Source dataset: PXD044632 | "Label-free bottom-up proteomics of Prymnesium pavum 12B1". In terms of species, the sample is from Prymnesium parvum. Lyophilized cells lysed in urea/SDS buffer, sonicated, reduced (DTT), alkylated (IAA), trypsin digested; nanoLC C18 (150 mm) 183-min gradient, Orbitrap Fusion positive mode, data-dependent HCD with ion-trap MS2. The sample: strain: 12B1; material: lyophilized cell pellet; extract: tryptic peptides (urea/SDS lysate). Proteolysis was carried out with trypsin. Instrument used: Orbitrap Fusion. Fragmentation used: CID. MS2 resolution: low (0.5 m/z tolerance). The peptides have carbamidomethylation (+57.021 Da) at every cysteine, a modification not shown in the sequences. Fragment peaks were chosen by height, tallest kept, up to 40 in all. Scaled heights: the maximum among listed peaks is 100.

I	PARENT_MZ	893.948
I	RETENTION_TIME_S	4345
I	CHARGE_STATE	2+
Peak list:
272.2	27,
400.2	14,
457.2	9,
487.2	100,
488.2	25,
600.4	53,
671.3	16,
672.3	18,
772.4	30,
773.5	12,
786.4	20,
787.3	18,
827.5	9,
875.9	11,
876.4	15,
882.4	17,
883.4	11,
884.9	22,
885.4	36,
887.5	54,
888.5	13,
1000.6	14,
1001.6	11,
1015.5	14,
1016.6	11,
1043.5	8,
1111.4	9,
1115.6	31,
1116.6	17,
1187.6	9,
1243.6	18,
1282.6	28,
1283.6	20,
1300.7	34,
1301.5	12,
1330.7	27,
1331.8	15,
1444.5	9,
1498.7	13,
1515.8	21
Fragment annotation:
272.2	y2
400.2	y3
487.2	y4
600.4	y5
671.3	y6
772.4	y7
887.5	y8
1000.6	y9
1115.6	y10
1243.6	y11
1330.7	y12
457.2	b5
672.3	b7
1015.5	b10
1187.6	b12
1300.7	b13
1515.8	b15
882.4	b9-H2O
1282.6	b13-H2O
1498.7	b15-NH3
885.4	precursor-H2O^2+
488.2	y4 isotope
773.5	y7 isotope
888.5	y8 isotope
1001.6	y9 isotope
1016.6	b10 isotope
1283.6	b13-H2O isotope
1301.5	b13 isotope
1331.8	y12 isotope
ID: ATGLNSQDIDTAISQPR - near certain, 99%
Calculated mass: 1785.8857 Da | Explained intensity: 82% | Cleavages seen: 11 of 16 | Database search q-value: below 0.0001 | Protein: ABC1 atypical kinase-like domain-containing protein (AB1Y20_015845, A0AB34JZP6) | Observed mass: 1785.881 Da | Order not shown by the fragments: A1-N5, P16-R17